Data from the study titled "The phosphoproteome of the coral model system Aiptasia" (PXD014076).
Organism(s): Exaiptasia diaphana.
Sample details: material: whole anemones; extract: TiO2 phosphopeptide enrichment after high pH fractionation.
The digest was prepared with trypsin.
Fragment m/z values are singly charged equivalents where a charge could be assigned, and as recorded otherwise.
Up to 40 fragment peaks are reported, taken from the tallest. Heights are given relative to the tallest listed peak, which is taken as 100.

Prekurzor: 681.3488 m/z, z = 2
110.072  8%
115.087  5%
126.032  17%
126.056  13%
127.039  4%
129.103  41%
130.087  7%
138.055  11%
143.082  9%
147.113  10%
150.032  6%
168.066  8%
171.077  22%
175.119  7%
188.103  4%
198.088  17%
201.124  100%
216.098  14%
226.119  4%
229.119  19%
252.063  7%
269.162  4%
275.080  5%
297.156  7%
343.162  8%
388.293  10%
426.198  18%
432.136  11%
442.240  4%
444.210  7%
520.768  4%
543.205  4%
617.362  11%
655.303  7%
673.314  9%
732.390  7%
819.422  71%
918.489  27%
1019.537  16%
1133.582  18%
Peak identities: 147.113 (y1) | 388.293 (y3) | 617.362 (y5) | 732.390 (y6) | 819.422 (y7) | 918.489 (y8) | 1019.537 (y9) | 1133.582 (y10) | 229.119 (b2) | 343.162 (b3) | 444.210 (b4) | 129.103 (y1-H2O) | 130.087 (y1-NH3) | 426.198 (b4-H2O) | 201.124 (a2) | 188.103 (int NT-CO) | 198.088 (int NT-H2O) | 216.098 (int NT) | 432.136 (int SDND)
Peptide: DINTVSDNDKLK
Confidence: 99%
Modifications: none | Molecular formula: C56H96N16O23 | Calculated mass: 1360.6834 Da | Share of listed intensity explained: 71% | Backbone bonds with an ion: 8 of 11 | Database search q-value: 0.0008 | Protein: Uncharacterized protein (A0A913XD70) | Position in protein: 449-460 | Taxon: Exaiptasia diaphana | Precursor neutral mass: 1360.683 Da | Stretches of unproven order: D1-I2, N8-D9, K10-L11